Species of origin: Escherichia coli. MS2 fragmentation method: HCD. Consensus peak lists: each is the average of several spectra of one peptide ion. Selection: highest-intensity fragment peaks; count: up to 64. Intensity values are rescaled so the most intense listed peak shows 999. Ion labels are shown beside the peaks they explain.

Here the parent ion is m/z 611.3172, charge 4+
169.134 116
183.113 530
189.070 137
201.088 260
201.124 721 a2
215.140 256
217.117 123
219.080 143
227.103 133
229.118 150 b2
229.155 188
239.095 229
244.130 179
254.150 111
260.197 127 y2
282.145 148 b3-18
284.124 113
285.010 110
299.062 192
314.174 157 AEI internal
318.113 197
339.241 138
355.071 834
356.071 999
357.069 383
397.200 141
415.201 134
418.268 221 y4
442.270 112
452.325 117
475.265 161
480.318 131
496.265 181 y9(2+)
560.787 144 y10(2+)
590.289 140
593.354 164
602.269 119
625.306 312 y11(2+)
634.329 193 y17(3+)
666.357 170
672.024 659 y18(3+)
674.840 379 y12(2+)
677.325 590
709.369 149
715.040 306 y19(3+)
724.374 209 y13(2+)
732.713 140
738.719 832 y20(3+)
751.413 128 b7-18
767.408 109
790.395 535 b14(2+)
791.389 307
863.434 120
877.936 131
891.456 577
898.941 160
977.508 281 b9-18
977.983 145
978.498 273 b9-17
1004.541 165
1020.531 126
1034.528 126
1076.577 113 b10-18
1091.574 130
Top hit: EVAEIRAPEVVEEQRSSDGTIK
How sure: confident, 99%
Close rivals: nothing close
PTMs: none
Formula: C102H172N30O39
Theoretical neutral mass: 2441.2398 Da
Species: Escherichia coli
Stretches of unproven order: E1-V2, R6-E9, R15-D18, G19-T20, I21-K22